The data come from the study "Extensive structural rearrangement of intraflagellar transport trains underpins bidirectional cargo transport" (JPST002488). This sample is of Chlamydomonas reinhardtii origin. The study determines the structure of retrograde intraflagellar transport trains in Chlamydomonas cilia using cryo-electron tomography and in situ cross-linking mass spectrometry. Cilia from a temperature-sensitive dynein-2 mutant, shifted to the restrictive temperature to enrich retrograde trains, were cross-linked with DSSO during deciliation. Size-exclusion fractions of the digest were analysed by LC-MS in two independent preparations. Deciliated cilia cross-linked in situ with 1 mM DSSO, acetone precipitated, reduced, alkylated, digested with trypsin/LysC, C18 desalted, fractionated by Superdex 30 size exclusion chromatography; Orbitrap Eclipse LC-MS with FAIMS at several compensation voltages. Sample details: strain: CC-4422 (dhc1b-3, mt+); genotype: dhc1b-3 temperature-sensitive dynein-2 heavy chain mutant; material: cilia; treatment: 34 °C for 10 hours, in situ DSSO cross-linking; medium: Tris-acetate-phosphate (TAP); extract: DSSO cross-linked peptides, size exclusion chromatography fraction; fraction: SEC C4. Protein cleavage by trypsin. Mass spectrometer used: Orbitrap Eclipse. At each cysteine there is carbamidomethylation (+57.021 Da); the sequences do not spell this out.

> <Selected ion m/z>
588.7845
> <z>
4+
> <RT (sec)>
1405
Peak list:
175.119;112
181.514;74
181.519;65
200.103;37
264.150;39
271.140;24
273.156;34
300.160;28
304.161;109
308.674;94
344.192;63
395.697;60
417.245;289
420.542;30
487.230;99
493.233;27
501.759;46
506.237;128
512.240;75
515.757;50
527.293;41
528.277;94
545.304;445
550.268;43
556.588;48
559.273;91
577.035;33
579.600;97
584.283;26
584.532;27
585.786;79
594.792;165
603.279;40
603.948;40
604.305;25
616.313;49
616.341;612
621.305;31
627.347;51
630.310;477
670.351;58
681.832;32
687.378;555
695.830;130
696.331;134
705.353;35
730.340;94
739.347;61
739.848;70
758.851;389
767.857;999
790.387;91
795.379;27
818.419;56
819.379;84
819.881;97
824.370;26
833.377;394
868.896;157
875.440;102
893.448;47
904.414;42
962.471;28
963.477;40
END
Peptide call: LREVEHEHSAAMSGMAAQLER
Est. probability: 0.99
Runners-up: n/a
PTMs: none; Elemental formula: C96H158N32O33S2; Calculated monoisotopic mass: 2351.1110 Da; Precursor error: -0.9 ppm; Intensity explained: 87%; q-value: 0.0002; Protein match: Uncharacterized protein (CHLRE_09g387912v5, A0A2K3DDV8); Precursor neutral mass: 2351.109 Da
Annotation:
175.12	y1
304.16	y2
417.25	y3
545.30	y4
273.16	y4 2+
616.34	y5
308.67	y5 2+
687.38	y6
344.19	y6 2+
818.42	y7
875.44	y8
962.47	y9
730.34	y14 2+
487.23	y14 3+
627.35	b5
893.45	b7
515.76	b8 2+
559.27	b9 2+
594.79	b10 2+
630.31	b11 2+
420.54	b11 3+
695.83	b12 2+
739.35	b13 2+
493.23	b13 3+
767.86	b14 2+
512.24	b14 3+
833.38	b15 2+
868.90	b16 2+
579.60	b16 3+
904.41	b17 2+
603.28	b17 3+
527.29	y4-H2O
528.28	y4-NH3
264.15	y4-H2O 2+
300.16	y5-NH3 2+
670.35	y6-NH3
550.27	b9-H2O 2+
585.79	b10-H2O 2+
621.31	b11-H2O 2+
758.85	b14-H2O 2+
824.37	b15-H2O 2+
584.28	p-H2O 4+
584.53	p-NH3 4+
200.10	internal AQ
271.14	internal AAQ
696.33	b12 2+ isotope
739.85	b13 2+ isotope